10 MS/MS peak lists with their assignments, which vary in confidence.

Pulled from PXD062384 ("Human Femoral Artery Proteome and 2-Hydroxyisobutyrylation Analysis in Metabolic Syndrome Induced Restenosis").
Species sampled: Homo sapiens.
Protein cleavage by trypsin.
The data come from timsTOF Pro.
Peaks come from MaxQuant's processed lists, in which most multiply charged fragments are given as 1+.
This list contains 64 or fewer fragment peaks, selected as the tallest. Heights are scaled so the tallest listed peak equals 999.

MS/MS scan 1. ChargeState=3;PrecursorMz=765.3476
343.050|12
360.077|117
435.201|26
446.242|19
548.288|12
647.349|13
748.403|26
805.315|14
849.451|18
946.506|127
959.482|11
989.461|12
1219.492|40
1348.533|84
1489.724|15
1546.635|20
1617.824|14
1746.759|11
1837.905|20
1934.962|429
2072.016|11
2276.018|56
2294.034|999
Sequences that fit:
1. C[+119.0041]HPGYKPTTDEPTTVIC[+57.0215]QK | 90%
Chemical formula: C96H152N26O33S3
What each peak is:
| m/z | ion |
|---|---|
| 360.077 | b2+ |
| 435.201 | y3+ |
| 446.242 | internal-PGYK |
| 548.288 | y4+ |
| 748.403 | y6+ |
| 805.315 | b6+ |
| 849.451 | y7+ |
| 946.506 | y8+ |
| 1219.492 | b10+ |
| 1348.533 | b11+ |
| 1489.724 | y13+ |
| 1546.635 | b13+ |
| 1617.824 | y14+ |
| 1746.759 | b15+ |
| 1837.905 | y16+ |
| 1934.962 | y17+ |
| 2072.016 | y18+ |
| 2294.034 | parent+ |

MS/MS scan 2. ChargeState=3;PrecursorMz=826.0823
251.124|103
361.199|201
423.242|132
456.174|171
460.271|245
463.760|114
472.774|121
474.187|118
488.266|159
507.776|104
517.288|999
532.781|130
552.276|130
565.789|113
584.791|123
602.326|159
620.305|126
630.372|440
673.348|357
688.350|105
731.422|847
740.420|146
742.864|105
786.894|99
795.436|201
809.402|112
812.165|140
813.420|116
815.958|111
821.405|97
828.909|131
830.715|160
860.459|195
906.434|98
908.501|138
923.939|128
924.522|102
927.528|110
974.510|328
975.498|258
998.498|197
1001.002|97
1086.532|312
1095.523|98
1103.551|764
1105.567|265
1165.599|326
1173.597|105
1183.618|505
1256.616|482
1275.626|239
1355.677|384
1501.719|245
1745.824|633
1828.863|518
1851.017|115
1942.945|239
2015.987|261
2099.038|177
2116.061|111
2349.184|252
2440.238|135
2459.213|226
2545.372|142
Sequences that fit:
1. FSLLGHASISC[+57.0215]TVENETIGVWR | 99%
Chemical formula: C109H170N30O34S
What each peak is:
| m/z | ion |
|---|---|
| 361.199 | y2+ |
| 460.271 | y3+ |
| 463.760 | b9++ |
| 474.187 | internal-ENET |
| 517.288 | y4+ |
| 552.276 | y9++ |
| 630.372 | y5+ |
| 731.422 | y6+ |
| 742.864 | b14-H2O++ |
| 813.420 | b8+ |
| 860.459 | y7+ |
| 908.501 | b9-H2O+ |
| 923.939 | b17++ |
| 974.510 | y8+ |
| 1086.532 | y9-NH3+ |
| 1103.551 | y9+ |
| 1256.616 | b12-H2O+ |
| 1355.677 | b13-H2O+ |
| 1745.824 | b16+ |
| 1828.863 | b17-H2O+ |
| 1942.945 | b18-NH3+ |
| 2015.987 | y18+ |
| 2099.038 | b20-NH3+ |
| 2116.061 | b20+ |

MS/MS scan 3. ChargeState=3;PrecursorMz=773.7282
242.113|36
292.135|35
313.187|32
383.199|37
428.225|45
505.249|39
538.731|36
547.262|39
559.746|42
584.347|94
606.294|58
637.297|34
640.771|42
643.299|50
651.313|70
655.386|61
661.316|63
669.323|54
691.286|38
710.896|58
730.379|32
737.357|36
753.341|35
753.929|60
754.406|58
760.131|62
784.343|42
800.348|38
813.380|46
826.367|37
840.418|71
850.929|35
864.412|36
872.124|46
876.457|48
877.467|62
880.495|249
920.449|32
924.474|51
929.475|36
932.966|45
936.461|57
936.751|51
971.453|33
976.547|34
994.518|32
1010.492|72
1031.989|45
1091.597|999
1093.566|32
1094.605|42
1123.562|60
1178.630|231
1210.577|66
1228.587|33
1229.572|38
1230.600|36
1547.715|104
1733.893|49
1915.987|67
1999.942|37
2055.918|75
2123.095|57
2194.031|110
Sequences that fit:
1. GFSLYTGSSGALSPGGPQAQIAPR | 90%
Chemical formula: C102H159N29O33
What each peak is:
| m/z | ion |
|---|---|
| 242.113 | internal-SPG |
| 313.187 | internal-AQI |
| 584.347 | y5+ |
| 651.313 | b6-H2O+ |
| 655.386 | y6+ |
| 669.323 | b6+ |
| 813.380 | b8+ |
| 876.457 | y19++ |
| 880.495 | y8+ |
| 1091.597 | y11+ |
| 1178.630 | y12+ |
| 1210.577 | b13-H2O+ |
| 1228.587 | b13+ |
| 1733.893 | y19-H2O+ |

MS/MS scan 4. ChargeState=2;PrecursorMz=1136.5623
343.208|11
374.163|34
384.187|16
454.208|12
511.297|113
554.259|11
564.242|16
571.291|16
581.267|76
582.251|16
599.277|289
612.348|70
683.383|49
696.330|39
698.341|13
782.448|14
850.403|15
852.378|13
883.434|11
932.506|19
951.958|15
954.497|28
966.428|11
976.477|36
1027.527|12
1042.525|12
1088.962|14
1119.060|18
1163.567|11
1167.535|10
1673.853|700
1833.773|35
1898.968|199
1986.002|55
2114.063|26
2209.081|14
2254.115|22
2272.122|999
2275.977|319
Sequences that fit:
1. SAQSPGAPPGPGLEDEVATPAAPR | 90%
Chemical formula: C97H154N28O35
What each peak is:
| m/z | ion |
|---|---|
| 343.208 | y3+ |
| 374.163 | b4+ |
| 384.187 | internal-AQSP |
| 511.297 | y5+ |
| 581.267 | b7-H2O+ |
| 582.251 | b7-NH3+ |
| 599.277 | b7+ |
| 612.348 | y6+ |
| 683.383 | y7+ |
| 696.330 | b8+ |
| 782.448 | y8+ |
| 850.403 | b10+ |
| 1673.853 | y17+ |
| 1898.968 | y20+ |
| 1986.002 | y21+ |
| 2114.063 | y22+ |
| 2272.122 | parent+ |

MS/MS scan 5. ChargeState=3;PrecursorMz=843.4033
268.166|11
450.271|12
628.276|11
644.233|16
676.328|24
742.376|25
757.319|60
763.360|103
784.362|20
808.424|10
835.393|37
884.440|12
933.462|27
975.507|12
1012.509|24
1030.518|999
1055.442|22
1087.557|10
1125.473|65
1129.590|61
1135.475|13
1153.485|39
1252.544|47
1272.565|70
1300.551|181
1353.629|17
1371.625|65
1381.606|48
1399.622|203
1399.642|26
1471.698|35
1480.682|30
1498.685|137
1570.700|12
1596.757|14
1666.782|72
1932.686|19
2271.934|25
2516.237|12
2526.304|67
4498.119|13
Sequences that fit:
1. FN[+0.9840]DEHIPDSPFVVPVASLSDDAR | 85%
Chemical formula: C112H166N28O39
What each peak is:
| m/z | ion |
|---|---|
| 268.166 | internal-PVA |
| 644.233 | b5+ |
| 676.328 | y6+ |
| 757.319 | b6+ |
| 763.360 | y7+ |
| 933.462 | y9+ |
| 1012.509 | y10-H2O+ |
| 1030.518 | y10+ |
| 1129.590 | y11+ |
| 1135.475 | b10-H2O+ |
| 1153.485 | b10+ |
| 1272.565 | a11+ |
| 1300.551 | b11+ |
| 1371.625 | a12+ |
| 1381.606 | b12-H2O+ |
| 1399.622 | b12+ |
| 1480.682 | b13-H2O+ |
| 1498.685 | b13+ |

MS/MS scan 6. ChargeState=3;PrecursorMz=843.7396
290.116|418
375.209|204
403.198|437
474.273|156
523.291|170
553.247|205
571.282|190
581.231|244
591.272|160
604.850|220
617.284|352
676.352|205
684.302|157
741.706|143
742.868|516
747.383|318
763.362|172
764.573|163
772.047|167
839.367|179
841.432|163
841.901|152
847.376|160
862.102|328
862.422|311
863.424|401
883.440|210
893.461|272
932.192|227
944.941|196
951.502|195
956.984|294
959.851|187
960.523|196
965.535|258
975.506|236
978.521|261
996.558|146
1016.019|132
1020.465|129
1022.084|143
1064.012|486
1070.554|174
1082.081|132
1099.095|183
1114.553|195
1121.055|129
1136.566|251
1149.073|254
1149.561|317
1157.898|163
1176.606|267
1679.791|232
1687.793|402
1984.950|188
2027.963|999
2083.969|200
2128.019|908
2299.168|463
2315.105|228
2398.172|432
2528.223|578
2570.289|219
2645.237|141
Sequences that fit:
1. MTGLVDEAIDTKS[+79.9663]LLDASEEAIK | 65%
2. MTGLVDEAIDT[+79.9663]KSLLDASEEAIK | 25%
What each peak is for the leading candidate:
| m/z | ion |
|---|---|
| 290.116 | b3+ |
| 375.209 | a4+ |
| 403.198 | b4+ |
| 676.352 | y6+ |
| 742.868 | y13++ |
| 747.383 | y7+ |
| 862.422 | y8+ |
| 883.440 | y16-H2O++ |
| 975.506 | y9+ |
| 1064.012 | y19++ |
| 1070.554 | y10-H2O+ |
| 1149.073 | y21++ |
| 2027.963 | y18+ |
| 2398.172 | y22+ |

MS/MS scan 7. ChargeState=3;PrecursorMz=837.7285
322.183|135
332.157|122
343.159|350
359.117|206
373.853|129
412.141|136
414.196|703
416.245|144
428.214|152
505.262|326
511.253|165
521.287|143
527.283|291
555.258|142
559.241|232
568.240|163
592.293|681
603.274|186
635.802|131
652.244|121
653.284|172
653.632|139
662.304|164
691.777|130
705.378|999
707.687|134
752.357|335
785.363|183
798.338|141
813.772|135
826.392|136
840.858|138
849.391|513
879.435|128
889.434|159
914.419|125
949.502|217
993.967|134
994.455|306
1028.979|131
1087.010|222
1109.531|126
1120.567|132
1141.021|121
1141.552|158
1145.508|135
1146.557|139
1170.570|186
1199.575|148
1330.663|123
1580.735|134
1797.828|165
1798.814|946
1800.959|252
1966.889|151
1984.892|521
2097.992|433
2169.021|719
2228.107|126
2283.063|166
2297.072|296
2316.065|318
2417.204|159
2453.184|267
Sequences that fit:
1. DVQALWTN[+0.9840]DHALAWHLSDDFR | 85%
Chemical formula: C113H159N31O35
What each peak is:
| m/z | ion |
|---|---|
| 322.183 | y2+ |
| 343.159 | b3+ |
| 414.196 | b4+ |
| 527.283 | b5+ |
| 752.357 | y6+ |
| 840.858 | y14-NH3++ |
| 849.391 | y14++ |
| 1028.979 | b18-H2O++ |
| 1330.663 | y11+ |
| 1798.814 | y15+ |
| 1966.889 | y16-H2O+ |
| 1984.892 | y16+ |
| 2097.992 | y17+ |
| 2169.021 | y18+ |
| 2297.072 | y19+ |

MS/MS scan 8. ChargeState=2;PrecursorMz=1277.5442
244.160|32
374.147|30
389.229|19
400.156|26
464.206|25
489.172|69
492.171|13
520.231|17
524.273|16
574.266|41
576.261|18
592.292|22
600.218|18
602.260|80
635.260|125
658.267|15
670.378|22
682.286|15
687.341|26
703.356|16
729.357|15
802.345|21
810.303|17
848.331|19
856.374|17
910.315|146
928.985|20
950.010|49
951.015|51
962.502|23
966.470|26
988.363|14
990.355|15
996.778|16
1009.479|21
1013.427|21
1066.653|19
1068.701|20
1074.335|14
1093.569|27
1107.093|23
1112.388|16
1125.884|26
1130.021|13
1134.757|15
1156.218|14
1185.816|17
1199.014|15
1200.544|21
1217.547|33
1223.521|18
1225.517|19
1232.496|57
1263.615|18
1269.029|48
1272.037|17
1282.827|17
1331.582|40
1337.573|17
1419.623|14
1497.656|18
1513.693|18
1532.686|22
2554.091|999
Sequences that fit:
1. NC[+57.0215]VDINEC[+57.0215]VLNSLLC[+57.0215]DN[+0.9840]GQC[+57.0215]R | 90%
Chemical formula: C99H164N32O39S4
What each peak is:
| m/z | ion |
|---|---|
| 374.147 | b3+ |
| 489.172 | b4+ |
| 520.231 | y4+ |
| 574.266 | a5+ |
| 602.260 | b5+ |
| 635.260 | y5+ |
| 910.315 | y7+ |
| 988.363 | b8-NH3+ |
| 1217.547 | b10+ |
| 1223.521 | y10+ |
| 1269.029 | parent-NH3++ |
| 1331.582 | b11+ |
| 1337.573 | y11+ |
| 1513.693 | b13-H2O+ |
| 1532.686 | y13-NH3+ |
| 2554.091 | parent+ |

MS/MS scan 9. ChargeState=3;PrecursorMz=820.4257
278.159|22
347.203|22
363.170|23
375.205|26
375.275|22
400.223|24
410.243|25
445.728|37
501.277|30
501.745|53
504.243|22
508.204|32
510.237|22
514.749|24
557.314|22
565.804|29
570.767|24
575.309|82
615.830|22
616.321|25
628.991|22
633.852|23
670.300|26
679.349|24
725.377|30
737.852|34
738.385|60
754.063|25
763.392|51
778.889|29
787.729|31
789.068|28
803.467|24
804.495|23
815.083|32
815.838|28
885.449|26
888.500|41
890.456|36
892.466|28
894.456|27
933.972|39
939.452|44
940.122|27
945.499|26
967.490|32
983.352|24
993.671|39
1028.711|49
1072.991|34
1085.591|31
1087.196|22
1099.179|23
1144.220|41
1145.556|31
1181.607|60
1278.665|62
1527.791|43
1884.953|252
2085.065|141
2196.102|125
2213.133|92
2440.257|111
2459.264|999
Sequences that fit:
1. VFQSLPHEN[+0.9840]KPLTLSNYQTNK | 65%
What each peak is:
| m/z | ion |
|---|---|
| 363.170 | internal-FQS |
| 375.205 | b3+ |
| 510.237 | internal-HEN[+0.9840]K |
| 557.314 | b5-H2O+ |
| 738.385 | b13-NH3++ |
| 885.449 | y15-H2O++ |
| 894.456 | y15++ |
| 933.972 | y16-H2O++ |
| 967.490 | y8+ |
| 1181.607 | b10+ |
| 1278.665 | b11+ |
| 1884.953 | y16+ |
| 2085.065 | y18+ |
| 2196.102 | y19-NH3+ |
| 2213.133 | y19+ |
| 2459.264 | parent+ |

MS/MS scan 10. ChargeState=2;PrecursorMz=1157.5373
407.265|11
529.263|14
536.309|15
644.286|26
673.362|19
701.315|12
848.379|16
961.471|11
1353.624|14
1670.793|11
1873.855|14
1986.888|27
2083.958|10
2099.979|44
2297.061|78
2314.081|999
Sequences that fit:
1. VDLNSN[+0.9840]GFIC[+57.0215]DYELHELFK | 98%
Chemical formula: C104H152N24O34S
What each peak is:
| m/z | ion |
|---|---|
| 407.265 | y3+ |
| 529.263 | b5+ |
| 536.309 | y4+ |
| 644.286 | b6+ |
| 673.362 | y5+ |
| 701.315 | b7+ |
| 848.379 | b8+ |
| 961.471 | b9+ |
| 1353.624 | y10+ |
| 1670.793 | y13+ |
| 1986.888 | y16+ |
| 2099.979 | y17+ |
| 2314.081 | parent+ |